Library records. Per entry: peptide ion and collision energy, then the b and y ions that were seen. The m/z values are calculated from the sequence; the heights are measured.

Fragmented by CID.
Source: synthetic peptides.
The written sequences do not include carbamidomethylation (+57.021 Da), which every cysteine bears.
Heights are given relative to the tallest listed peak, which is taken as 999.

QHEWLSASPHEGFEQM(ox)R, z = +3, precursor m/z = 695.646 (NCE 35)
266.12 20 b2
395.17 20 b3
450.21 98 y3
456.70 20 y7++
518.75 20 b9++
525.23 333 y8++
573.75 607 y9++
579.26 157 y4
581.25 39 b4
587.28 39 b10++
617.27 274 y10++
651.80 59 b11++
652.79 215 y11++
696.30 78 y12++
726.32 59 y5
752.85 783 y13++
753.84 274 b13++
783.35 294 y6
818.36 98 b14++
845.89 823 y14++
910.41 999 y15++
912.39 255 y7
1049.45 39 y8
1146.50 59 y9

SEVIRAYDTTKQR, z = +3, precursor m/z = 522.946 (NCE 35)
175.12 30 y1
216.14 20 y3++
217.08 210 b2
266.66 70 y4++
303.18 100 y2
316.15 50 b3
317.19 470 y5++
374.70 50 y6++
429.23 10 b4
431.27 210 y3
456.23 10 y7++
491.75 60 y8++
532.32 110 y4
569.80 150 y9++
585.34 30 b5
626.34 360 y10++
633.37 150 y5
656.37 50 b6
675.88 999 y11++
696.86 30 b12++
740.40 100 y12++
748.39 90 y6
819.44 50 b7
934.46 330 b8
1035.51 20 b9
1136.56 20 b10

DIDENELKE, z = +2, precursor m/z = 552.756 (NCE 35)
229.12 170 b2
276.16 250 y2
344.15 60 b3
389.24 100 y3
438.70 20 y7++
473.19 60 b4
479.23 110 b8++
495.24 30 y8++
518.28 80 y4
587.23 40 b5
632.33 100 y5
716.27 160 b6
761.37 120 y6
829.36 440 b7
876.39 999 y7
957.45 320 b8

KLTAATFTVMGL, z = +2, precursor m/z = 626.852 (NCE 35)
189.12 130 y2
242.19 20 b2
320.16 360 y3
343.23 30 b3
367.22 10 b7++
414.27 60 b4
417.74 10 b8++
419.23 70 y4
467.27 140 b9++
485.31 280 b5
520.28 160 y5
532.79 230 b10++
561.30 300 b11++
586.36 220 b6
667.35 180 y6
733.42 210 b7
768.40 220 y7
834.47 150 b8
839.43 70 y8
910.47 50 y9
933.54 999 b9
1011.52 40 y10
1064.58 649 b10
1121.60 120 b11

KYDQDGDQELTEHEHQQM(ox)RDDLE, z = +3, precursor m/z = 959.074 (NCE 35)
292.17 62 b2
407.19 333 b3
535.25 21 b4
594.26 42 y9++
647.30 83 y5
650.28 291 b5
658.78 21 y10++
727.31 187 y11++
780.33 83 b13++
791.83 21 y12++
794.33 83 y6
822.33 250 b7
842.35 125 y13++
844.86 250 b14++
898.90 166 y14++
913.38 125 b15++
922.39 104 y7
950.39 83 b8
963.42 21 y15++
977.41 83 b16++
1027.45 291 y16++
1041.44 83 b17++
1050.45 83 y8
1079.43 62 b9
1084.96 42 y17++
1113.47 999 y18++
1114.96 166 b18++
1170.99 291 y19++
1187.51 208 y9
1192.51 62 b10
1235.01 437 y20++
1250.53 21 b20++
1292.53 687 y21++
1293.56 166 b11
1308.04 42 b21++
1316.55 42 y10
1374.06 416 y22++
1422.60 104 b12
1453.61 62 y11

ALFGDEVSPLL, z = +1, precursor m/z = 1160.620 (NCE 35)
342.24 40 y3
429.27 110 y4
504.25 70 b5
528.34 20 y5
633.29 110 b6
657.38 40 y6
732.36 450 b7
819.39 999 b8
829.43 30 y8
916.44 70 b9
976.50 210 y9
1029.53 709 b10

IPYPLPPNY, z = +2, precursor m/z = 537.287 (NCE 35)
182.08 440 y1
296.12 80 y2
374.21 60 b3
393.18 70 y3
471.26 50 b4
490.23 869 y4
584.34 999 b5
681.40 120 b6
700.37 30 y6
778.45 230 b7
892.49 699 b8

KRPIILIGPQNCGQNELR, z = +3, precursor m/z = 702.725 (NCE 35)
285.20 46 b2
288.20 103 y2
330.18 34 y5++
358.69 69 y6++
361.26 69 b6++
382.26 34 b3
417.25 103 y3
417.80 46 b7++
438.70 69 y7++
446.31 92 b8++
494.84 69 b9++
495.34 57 b4
531.29 103 y4
558.87 92 b10++
559.75 115 y9++
608.42 700 b5
615.89 115 b11++
636.79 459 y11++
659.35 379 y5
693.33 999 y12++
695.90 92 b12++
716.37 184 y6
721.51 161 b6
724.41 46 b13++
749.88 184 y13++
788.44 138 b14++
806.42 57 y14++
834.59 471 b7
845.46 92 b15++
862.96 23 y15++
876.40 138 y7
891.61 333 b8
909.99 310 b16++
911.49 126 y16++
966.53 92 b17++
988.67 92 b9
989.54 34 y17++
990.44 218 y8
1116.73 46 b10
1118.50 34 y9
1215.55 80 y10
1230.77 57 b11
1272.57 149 y11

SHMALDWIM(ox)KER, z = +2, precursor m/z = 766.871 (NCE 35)
225.10 100 b2
304.16 100 y2
356.14 300 b3
427.18 300 b4
432.26 100 y3
540.26 200 b5
579.29 150 y4
589.31 150 y9++
615.29 150 b10++
655.29 999 b6
679.82 100 b11++
692.38 200 y5
723.36 400 y11++
841.37 150 b7
878.46 749 y6
954.45 200 b8
993.48 450 y7
1101.49 50 b9
1106.57 300 y8
1177.60 450 y9
1229.58 100 b10
1308.64 350 y10
1358.62 150 b11

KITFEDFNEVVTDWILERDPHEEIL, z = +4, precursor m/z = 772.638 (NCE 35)
343.23 10 b3
490.30 20 b4
498.25 20 b8++
562.77 140 b9++
569.28 30 y9++
589.30 50 y14+++
612.30 150 b10++
619.34 20 b5
622.32 30 y15+++
625.82 20 y10++
655.34 30 y16+++
661.83 60 b11++
682.36 20 y11++
698.36 20 y17+++
712.36 20 b12++
734.37 40 b6
736.37 40 y18+++
737.38 60 y6
746.05 20 b18+++
832.92 60 y13++
862.91 20 b14++
881.44 40 b7
883.44 430 y14++
905.44 10 b22+++
919.45 20 b15++
932.98 919 y15++
948.46 130 b23+++
949.46 40 y23+++
976.00 10 b16++
982.51 270 y16++
986.15 999 b24+++
987.15 210 y24+++
995.48 30 b8
1047.03 80 y17++
1104.05 30 y18++
1124.53 90 b9
1176.08 20 b19++
1177.59 10 y19++
1223.59 20 b10
1224.61 20 b20++

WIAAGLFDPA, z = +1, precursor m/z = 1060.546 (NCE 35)
442.24 20 b4
499.27 40 b5
612.35 140 b6
619.31 20 y6
690.35 60 y7
759.42 170 b7
761.38 110 y8
874.45 999 b8
971.50 10 b9

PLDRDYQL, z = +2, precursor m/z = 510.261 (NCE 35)
211.14 30 b2
260.16 70 y2
299.15 10 b5++
326.17 40 b3
380.68 30 b6++
405.19 10 y6++
423.22 60 y3
444.71 999 b7++
461.74 20 y7++
482.27 220 b4
597.30 90 b5
694.35 30 y5
760.36 150 b6
809.38 120 y6
888.42 150 b7
922.46 30 y7

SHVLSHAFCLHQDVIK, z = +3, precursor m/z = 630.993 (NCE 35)
225.10 200 b2
260.20 40 y2
301.68 10 y5++
324.17 140 b3
331.17 50 b6++
359.27 70 y3
426.75 30 y7++
437.25 60 b4
440.23 40 b8++
474.29 70 y4
506.77 70 y8++
520.24 60 b9++
524.28 50 b5
576.78 50 b10++
580.30 70 y9++
602.35 280 y5
615.82 140 y10++
645.31 80 b11++
661.34 30 b6
684.35 120 y11++
709.34 60 b12++
727.86 220 y12++
732.38 30 b7
739.41 100 y6
766.86 220 b13++
784.41 619 y13++
816.39 250 b14++
833.94 999 y14++
852.49 50 y7
872.93 220 b15++
879.45 10 b8
902.47 20 y15++
1012.52 20 y8
1152.56 10 b10
1159.59 30 y9
1230.63 10 y10

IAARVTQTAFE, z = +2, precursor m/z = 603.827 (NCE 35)
295.13 490 y2
366.17 40 y3
412.27 40 b4
421.25 30 b8++
456.77 150 b9++
467.21 150 y4
511.34 60 b5
530.30 619 b10++
595.27 10 y5
612.38 90 b6
696.32 50 y6
740.44 280 b7
795.39 10 y7
841.49 130 b8
912.53 999 b9
1022.53 30 y9
1059.59 150 b10